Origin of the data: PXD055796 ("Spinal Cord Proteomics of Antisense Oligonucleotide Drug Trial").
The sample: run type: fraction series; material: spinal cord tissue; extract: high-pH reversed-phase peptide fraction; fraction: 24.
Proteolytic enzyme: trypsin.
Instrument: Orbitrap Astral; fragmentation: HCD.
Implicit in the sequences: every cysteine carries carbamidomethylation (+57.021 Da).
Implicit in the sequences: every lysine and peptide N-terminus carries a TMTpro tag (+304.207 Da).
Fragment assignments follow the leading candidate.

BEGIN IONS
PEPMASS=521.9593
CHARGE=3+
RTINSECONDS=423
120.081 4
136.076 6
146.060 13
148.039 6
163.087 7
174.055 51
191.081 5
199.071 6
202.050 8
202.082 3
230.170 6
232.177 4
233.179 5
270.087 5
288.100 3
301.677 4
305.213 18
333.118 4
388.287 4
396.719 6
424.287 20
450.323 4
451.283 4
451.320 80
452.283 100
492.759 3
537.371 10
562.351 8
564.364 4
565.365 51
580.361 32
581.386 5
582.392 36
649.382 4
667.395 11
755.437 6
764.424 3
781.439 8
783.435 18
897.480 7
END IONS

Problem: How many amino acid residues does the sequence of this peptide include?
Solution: 8 residues in total.

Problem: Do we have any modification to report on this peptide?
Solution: Yes. Modification(s): oxidation on M4.

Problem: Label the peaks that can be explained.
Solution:
* 451.320 = y1
* 580.361 = y2
* 667.395 = y3
* 452.283 = b1
* 565.365 = b2
* 897.480 = b5
* 562.351 = y2-H2O
* 649.382 = y3-H2O
* 424.287 = a1
* 537.371 = a2
* 120.081 = immonium F
* 305.213 = intact tag

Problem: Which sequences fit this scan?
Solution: FIQM[Oxidation]GSEK (0.98)

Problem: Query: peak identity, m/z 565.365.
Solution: The peak at m/z 565.365 comes from b2, that is, the first 2 residues (FI), charge 1+.

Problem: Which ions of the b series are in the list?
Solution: b1, b2 and b5.

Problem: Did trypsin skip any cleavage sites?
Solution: No.

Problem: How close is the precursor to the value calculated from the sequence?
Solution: With a calculated m/z of 521.9614, the error comes to -4.0 ppm.